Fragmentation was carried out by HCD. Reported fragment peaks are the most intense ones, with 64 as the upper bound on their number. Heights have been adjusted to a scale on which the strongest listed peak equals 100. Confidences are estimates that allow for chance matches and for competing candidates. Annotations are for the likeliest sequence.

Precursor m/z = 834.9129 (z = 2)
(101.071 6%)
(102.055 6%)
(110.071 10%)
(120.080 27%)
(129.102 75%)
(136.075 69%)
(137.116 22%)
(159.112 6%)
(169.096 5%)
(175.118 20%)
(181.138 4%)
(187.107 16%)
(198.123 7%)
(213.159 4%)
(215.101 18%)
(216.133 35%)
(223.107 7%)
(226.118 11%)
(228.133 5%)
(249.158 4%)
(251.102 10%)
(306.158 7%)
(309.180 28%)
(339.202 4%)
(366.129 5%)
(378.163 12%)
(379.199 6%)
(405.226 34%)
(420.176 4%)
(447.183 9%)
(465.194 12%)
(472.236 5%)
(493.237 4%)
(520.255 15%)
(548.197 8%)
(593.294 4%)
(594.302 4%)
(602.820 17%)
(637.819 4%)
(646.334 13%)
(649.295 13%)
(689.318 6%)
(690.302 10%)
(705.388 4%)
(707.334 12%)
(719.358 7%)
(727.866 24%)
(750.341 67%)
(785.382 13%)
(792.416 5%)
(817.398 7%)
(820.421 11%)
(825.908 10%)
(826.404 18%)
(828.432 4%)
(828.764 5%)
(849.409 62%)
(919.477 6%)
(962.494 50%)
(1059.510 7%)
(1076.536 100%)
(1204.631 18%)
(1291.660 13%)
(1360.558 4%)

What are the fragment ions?
175.118: y1+
306.158: y2+
405.226: y3+
520.255: y4+
649.295: y5+
750.341: y6+
849.409: y7+
962.494: y8+
1076.536: y9+
1204.631: y10+
602.820: y10++
1291.660: y11+
646.334: y11++
727.866: y12++
785.382: y13++
215.101: b2+
378.163: b3+
465.194: b4+
593.294: b5+
707.334: b6+
820.421: b7+
919.477: b8+
1059.510: y9-NH3+
594.302: y10-NH3++
637.819: y11-NH3++
719.358: y12-NH3++
447.183: b4-H2O+
689.318: b6-H2O+
690.302: b6-NH3+
187.107: a2+
792.416: a7+
825.908: prec-H2O++
826.404: prec-NH3++
198.123: internal-SK-H2O
213.159: internal-LV
216.133: internal-SK
223.107: internal-YS-CO
228.133: internal-NL
251.102: internal-YS
366.129: internal-DYS
379.199: internal-YSK
493.237: internal-YSKN
102.055: E immonium
136.075: Y immonium

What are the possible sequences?
VDYSKNLVTEDVMR - 0.99

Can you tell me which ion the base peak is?
For m/z 1076.536, the assignment is y9+: the last 9 residues (NLVTEDVMR), charge 1+.

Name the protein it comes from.
Glucose-6-phosphate isomerase (GPI, P06744), residues 53 to 66.

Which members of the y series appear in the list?
y1, y2, y3, y4, y5, y6, y7, y8, y9, y10, y11, y12 and y13.

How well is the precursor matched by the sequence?
Theory gives m/z 834.9167; the error is then -4.6 ppm.